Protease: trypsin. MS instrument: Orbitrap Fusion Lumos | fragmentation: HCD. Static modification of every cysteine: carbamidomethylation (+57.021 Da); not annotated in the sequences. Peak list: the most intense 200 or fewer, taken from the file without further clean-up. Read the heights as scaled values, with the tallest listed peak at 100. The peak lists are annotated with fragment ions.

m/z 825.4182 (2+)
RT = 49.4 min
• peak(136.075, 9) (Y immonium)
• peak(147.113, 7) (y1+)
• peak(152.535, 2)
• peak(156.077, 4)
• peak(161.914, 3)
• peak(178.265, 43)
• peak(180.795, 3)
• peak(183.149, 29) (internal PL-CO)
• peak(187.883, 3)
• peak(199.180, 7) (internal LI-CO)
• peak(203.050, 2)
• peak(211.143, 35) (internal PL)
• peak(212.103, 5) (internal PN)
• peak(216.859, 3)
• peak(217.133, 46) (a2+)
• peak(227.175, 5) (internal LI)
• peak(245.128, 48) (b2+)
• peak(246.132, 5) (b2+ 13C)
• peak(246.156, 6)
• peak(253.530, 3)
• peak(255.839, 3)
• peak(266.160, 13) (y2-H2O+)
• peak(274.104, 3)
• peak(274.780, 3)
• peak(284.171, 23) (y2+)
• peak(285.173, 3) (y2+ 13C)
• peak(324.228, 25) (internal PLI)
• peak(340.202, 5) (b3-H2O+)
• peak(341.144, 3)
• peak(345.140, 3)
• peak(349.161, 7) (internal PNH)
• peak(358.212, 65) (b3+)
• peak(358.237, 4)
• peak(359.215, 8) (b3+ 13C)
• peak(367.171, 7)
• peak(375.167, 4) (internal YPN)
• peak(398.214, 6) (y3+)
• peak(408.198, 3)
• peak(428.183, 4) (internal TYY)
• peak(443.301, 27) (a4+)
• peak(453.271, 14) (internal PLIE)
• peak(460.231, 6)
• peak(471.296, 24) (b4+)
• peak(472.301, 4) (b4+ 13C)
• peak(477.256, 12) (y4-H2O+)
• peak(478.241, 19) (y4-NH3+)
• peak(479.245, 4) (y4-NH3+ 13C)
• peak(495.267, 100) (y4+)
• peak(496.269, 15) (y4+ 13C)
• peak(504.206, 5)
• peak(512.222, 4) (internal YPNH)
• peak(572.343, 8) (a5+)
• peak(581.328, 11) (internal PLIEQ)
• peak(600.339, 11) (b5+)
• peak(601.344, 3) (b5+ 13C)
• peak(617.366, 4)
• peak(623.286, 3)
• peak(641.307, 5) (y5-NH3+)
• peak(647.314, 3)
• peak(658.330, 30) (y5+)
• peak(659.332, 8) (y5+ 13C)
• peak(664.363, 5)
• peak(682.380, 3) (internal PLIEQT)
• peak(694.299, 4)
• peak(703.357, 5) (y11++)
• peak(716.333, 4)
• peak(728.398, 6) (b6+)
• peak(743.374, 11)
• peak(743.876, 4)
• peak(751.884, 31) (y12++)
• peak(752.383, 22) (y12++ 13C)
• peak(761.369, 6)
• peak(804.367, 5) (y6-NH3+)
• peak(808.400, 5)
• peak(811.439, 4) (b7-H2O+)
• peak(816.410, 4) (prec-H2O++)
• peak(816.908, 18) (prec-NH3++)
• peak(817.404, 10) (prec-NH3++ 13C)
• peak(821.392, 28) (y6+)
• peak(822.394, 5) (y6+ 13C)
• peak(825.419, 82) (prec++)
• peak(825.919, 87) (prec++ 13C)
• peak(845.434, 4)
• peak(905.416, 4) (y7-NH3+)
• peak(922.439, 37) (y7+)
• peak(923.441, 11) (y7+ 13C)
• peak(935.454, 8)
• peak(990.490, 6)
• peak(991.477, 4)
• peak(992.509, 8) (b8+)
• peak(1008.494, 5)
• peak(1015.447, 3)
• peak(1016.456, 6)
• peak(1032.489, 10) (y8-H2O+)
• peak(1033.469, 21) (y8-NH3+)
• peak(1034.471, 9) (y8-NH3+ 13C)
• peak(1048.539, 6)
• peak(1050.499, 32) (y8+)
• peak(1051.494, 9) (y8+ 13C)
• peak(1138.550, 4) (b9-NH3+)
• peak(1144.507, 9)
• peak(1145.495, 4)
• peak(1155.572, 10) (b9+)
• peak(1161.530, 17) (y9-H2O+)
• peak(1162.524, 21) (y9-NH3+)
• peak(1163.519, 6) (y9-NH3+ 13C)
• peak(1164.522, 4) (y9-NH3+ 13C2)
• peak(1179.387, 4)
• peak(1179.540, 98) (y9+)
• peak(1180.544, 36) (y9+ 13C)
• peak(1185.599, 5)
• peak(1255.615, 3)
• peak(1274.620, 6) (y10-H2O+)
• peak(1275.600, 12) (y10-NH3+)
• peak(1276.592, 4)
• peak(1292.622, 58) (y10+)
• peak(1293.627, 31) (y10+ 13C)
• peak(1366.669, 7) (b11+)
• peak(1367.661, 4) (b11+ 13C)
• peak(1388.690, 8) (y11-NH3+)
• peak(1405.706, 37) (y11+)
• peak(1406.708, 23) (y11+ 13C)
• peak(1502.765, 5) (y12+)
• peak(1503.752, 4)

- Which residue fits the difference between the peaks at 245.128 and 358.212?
  A difference of 113.084 is observed; it matches leucine or isoleucine (L/I), residue mass 113.084.

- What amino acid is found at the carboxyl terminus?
  K (lysine).

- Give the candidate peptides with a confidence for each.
  FPLIEQTYYPNHK - high

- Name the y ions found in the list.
  y1, y2, y3, y4, y5, y6, y7, y8, y9, y10, y11 and y12.